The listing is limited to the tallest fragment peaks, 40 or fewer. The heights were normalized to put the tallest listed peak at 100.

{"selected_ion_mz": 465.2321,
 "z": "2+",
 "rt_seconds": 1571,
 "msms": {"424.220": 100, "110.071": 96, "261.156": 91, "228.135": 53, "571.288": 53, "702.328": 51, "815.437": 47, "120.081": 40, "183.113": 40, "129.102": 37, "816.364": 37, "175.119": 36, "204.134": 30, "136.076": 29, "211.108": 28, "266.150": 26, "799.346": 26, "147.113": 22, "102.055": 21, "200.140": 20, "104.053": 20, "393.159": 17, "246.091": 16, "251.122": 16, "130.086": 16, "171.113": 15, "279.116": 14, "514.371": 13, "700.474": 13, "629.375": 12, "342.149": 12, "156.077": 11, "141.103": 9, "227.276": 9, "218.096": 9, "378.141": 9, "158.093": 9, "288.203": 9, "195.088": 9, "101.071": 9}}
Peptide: LNMFYGGK
Confidence in the match: almost certain, 99%
Next best: nothing close
Molecular formula: C43H64N10O11S
Monoisotopic mass: 928.4477 Da
Error: +2.1 ppm
Explained intensity: 65%
Bonds covered: 7 of 7
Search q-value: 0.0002
Observed mass: 928.450 Da
Termini: one end was not made by the enzyme
Order taken from the database: none
Peak annotations:
m/z 424.220: y4+
m/z 261.156: y3+
m/z 228.135: b2+
m/z 571.288: y5+
m/z 702.328: y6+
m/z 120.081: imm. F
m/z 129.102: y1-H2O+
m/z 816.364: y7+
m/z 204.134: y2+
m/z 136.076: imm. Y
m/z 211.108: b2-NH3+
m/z 799.346: y7-NH3+
m/z 147.113: y1+
m/z 200.140: a2+
m/z 104.053: imm. M
m/z 393.159: internal-NMF
m/z 246.091: internal-NM
m/z 251.122: internal-MF-CO
m/z 130.086: y1-NH3+
m/z 279.116: internal-MF
m/z 342.149: b3-NH3+
m/z 218.096: internal-NM-CO

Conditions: Enzyme: trypsin. The fragmentation method was HCD.